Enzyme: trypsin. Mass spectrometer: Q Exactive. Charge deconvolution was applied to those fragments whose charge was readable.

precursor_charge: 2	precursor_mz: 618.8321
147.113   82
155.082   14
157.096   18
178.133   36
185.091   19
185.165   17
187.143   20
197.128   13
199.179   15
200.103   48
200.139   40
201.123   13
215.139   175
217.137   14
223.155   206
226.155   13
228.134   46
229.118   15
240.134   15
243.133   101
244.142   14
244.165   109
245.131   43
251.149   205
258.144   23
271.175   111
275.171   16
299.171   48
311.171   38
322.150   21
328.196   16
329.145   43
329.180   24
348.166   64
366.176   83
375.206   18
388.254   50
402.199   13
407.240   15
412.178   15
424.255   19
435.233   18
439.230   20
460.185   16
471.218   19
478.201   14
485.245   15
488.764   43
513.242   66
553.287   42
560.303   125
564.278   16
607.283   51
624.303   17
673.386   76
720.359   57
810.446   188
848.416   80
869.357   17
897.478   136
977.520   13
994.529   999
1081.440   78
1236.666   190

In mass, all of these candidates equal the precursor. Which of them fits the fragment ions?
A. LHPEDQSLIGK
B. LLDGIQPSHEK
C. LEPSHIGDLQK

C
A count of matched b and y ions gives 2 for A, 1 for B and 10 for C.

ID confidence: 0.99
Ions assigned: y1 (147.113), int. PS-CO (157.096), int. PS (185.091), int. DL-CO (201.123), a2 (215.139), int. HI-CO (223.155), int. DL (229.118), b2 (243.133), int. HI (251.149), y2-NH3 (258.144), y2 (275.171), int. PSH (322.150), y6-H2O^2 (328.196), y3 (388.254), int. PSHI (435.233), y9-H2O^2 (488.764), y10-H2O^2 (553.287), y5 (560.303), b5 (564.278), int. PSHIGD (607.283), y6 (673.386), y7 (810.446), y8 (897.478), y9 (994.529)